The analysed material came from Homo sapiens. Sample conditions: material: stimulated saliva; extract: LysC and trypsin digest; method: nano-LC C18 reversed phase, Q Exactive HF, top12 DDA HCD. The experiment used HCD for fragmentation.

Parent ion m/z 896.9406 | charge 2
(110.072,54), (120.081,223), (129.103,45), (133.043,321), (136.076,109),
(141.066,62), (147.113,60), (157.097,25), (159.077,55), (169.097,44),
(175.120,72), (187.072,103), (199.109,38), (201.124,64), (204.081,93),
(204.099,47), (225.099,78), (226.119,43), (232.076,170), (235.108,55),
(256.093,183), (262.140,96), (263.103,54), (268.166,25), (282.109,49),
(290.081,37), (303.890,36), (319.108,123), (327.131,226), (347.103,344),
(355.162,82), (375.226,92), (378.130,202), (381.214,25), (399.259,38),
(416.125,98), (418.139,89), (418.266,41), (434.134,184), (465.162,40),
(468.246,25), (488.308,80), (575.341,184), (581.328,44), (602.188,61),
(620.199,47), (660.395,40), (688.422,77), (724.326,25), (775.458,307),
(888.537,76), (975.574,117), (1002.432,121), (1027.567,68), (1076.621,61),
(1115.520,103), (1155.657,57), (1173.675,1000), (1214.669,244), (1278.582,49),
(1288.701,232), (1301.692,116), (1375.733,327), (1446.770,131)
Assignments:
1173.675	y11
347.103	b3
1375.733	y13
133.043	immonium C(cam)
775.458	y7
1288.701	y12
434.134	C(+57.02)ASD internal
575.341	y5
232.076	C(+57.02)A internal
1446.770	y14
319.108	a3
975.574	y9
187.072	b2
262.140	y2
204.081	C(+57.02)A-28 internal
375.226	y3
418.139	b4
488.308	y4
688.422	y6
888.537	y8
201.124	SI internal
1076.621	y10
602.188	b6-18
147.113	y1
1155.657	y11-18
159.077	a2
620.199	b6
129.103	y1-18
199.109	PT internal
290.081	EC(+57.02) internal
First choice: GEC(+57.02)ASDPTSISLSLLDK
Confidence: 99%
Modified residues: carbamidomethylation on C3; Molecular formula: C74H125N19O30S; Theoretical neutral mass: 1791.8560 Da; Error: +5.9 ppm; Matched intensity: 63%; Precursor neutral mass: 1791.867 Da; Order not shown by the fragments: G1-E2